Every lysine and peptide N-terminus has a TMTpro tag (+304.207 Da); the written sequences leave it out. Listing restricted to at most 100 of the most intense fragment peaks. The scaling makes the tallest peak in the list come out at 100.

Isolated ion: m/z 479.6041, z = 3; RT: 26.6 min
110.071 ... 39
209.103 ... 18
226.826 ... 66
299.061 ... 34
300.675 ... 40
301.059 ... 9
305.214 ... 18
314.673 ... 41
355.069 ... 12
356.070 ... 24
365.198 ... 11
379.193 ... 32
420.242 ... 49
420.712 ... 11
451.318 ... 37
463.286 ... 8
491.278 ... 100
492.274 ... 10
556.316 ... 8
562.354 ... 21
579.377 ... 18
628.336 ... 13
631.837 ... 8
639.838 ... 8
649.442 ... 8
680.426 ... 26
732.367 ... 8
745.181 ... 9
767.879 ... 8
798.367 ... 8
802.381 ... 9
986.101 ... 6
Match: DAHETQK [0.99]
Mods: only the fixed ones; Calculated monoisotopic mass: 1435.7916 Da; Error: -0.8 ppm; Intensity explained: 60%; Bond coverage: 6 of 6; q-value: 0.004; Protein: Methylmalonate-semialdehyde dehydrogenase (mmsA, Q6MMT9); Residues: 56-62; Protein's organism: Bdellovibrio bacteriovorus; Neutral mass: 1435.790 Da; Residues whose order the peaks leave open: none
Annotation:
y1: 451.318
y2: 579.377
y3: 680.426
b1: 420.242
b2: 491.278
b3: 628.336
b3++: 314.673
b4++: 379.193
y2-NH3: 562.354
b5-H2O++: 420.712
a2: 463.286
internal AH: 209.103
imm. H: 110.071
tag ion: 305.214

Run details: Origin (species): Bdellovibrio bacteriovorus HD100. Sample details: strain: HD100 and K-12 MG1655; material: cell pellet; genotype: wild type; medium: Ca/HEPES buffer. Cleaved with trypsin. Instrument used: Orbitrap Fusion Lumos.